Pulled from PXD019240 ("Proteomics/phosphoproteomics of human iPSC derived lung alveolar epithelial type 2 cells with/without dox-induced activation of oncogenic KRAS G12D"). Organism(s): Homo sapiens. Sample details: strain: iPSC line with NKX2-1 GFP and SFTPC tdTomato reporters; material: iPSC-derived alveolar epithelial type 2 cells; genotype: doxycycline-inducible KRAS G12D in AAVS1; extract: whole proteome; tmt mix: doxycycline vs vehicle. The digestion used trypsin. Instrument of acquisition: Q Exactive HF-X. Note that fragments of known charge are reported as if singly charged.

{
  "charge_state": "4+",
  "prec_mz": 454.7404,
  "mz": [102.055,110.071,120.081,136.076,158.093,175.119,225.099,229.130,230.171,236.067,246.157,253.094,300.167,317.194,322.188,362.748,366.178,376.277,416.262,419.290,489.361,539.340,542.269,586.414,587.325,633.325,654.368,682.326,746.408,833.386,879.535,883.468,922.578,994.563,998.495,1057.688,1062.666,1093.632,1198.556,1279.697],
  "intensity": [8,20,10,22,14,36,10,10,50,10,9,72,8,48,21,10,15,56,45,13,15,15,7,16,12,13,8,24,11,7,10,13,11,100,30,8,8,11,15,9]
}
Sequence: DHIC(+57.02)K(+229.16)DMSALVAAR (prob. 99%)
Modified residues: carbamidomethylation on C4 and a TMT 6/10/11-plex tag on K5
Formula: C73[13C]4H131N22[15N]O23S2
Precursor error: -0.5 ppm
Species: Homo sapiens
Measured neutral mass: 1814.932 Da
Order not shown by the fragments: D1-H2, C4-K5, M7-L10
Marked peaks:
y1 175.119
y2 246.157
y3 317.194
y4 416.262
b2 253.094
b3 366.178
b5 883.468
b6 998.495
y1-NH3 158.093
y2-NH3 229.130
y3-NH3 300.167
b8-H2O 1198.556
a2 225.099
internal C(+57.02)K(+229.16)D 633.325
internal IC(+57.02)K(+229.16)D 746.408
imm H 110.071
cleaved tag 230.171